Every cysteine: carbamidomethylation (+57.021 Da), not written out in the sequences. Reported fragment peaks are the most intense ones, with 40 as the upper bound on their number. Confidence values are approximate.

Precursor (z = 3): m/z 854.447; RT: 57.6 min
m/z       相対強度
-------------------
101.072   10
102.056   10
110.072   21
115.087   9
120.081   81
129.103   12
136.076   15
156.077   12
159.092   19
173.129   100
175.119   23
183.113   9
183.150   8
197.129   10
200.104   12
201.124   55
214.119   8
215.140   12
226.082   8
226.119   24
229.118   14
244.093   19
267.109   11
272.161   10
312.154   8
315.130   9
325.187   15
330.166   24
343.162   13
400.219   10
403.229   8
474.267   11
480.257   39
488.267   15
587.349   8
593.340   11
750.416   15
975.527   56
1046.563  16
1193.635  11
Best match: SLAQVDLVEVNEAFAPQYLAVER (99%)
Theoretical neutral mass: 2560.3173 Da
Backbone bonds with an ion: 11 of 22
Neutral mass: 2560.319 Da
Order not fixed by the main ion series: S1-L2, V5-A13, P16-Q17, V21-E22
Assigned peaks:
101.072,immonium Q
102.056,immonium E
120.081,immonium F
136.076,immonium Y
173.129,a2
175.119,y1
183.113,b2-H2O
200.104,int AQ
201.124,b2
214.119,int VN
226.082,int NE-H2O
226.119,int PQ
229.118,int DL
244.093,int NE
272.161,b3
315.130,int NEA
343.162,int QVD
400.219,b4
403.229,y3
474.267,y4
488.267,y8 2+
587.349,y5
750.416,y6
975.527,y8
1046.563,y9
1193.635,y10

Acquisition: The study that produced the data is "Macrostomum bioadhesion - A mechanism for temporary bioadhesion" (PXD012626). The sample derives from Macrostomum lignano. Recorded for this sample: strain: DV1. Digested with trypsin. Acquisition: HCD on Q Exactive.